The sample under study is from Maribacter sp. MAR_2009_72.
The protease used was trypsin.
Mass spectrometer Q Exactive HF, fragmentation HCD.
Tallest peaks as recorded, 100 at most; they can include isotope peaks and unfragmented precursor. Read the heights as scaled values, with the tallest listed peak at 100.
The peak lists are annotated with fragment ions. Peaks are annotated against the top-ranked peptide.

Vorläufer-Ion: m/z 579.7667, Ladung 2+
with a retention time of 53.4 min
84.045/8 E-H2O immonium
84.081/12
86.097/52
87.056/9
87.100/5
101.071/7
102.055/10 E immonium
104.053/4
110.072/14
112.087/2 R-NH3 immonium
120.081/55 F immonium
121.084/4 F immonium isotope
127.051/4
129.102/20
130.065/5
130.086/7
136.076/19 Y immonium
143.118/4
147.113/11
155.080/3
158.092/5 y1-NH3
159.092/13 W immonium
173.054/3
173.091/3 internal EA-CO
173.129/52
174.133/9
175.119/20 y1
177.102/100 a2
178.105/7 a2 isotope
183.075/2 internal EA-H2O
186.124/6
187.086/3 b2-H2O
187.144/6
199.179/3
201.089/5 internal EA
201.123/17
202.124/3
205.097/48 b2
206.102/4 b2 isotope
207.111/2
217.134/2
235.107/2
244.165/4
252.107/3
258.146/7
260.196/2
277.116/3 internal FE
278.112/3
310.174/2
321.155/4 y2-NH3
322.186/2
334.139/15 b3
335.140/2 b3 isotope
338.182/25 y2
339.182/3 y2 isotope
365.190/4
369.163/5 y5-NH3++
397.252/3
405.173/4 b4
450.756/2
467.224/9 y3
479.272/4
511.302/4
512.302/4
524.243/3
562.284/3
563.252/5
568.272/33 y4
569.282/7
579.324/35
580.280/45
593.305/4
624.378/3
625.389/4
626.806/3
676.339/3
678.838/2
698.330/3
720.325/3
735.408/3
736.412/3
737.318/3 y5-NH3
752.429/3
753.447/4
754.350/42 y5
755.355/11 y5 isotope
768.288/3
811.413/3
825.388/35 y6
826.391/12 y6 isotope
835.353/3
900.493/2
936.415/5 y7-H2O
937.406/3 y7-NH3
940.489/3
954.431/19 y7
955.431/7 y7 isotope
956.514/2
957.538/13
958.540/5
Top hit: GFEAWTEYR
ID confidence: 99%
Alternatives: none in contention
Elemental formula: C54H71N13O16
Theoretical neutral mass: 1157.5142 Da
Matched intensity: 54%
Backbone bonds with an ion: 7 of 8
Precursor neutral mass: 1157.519 Da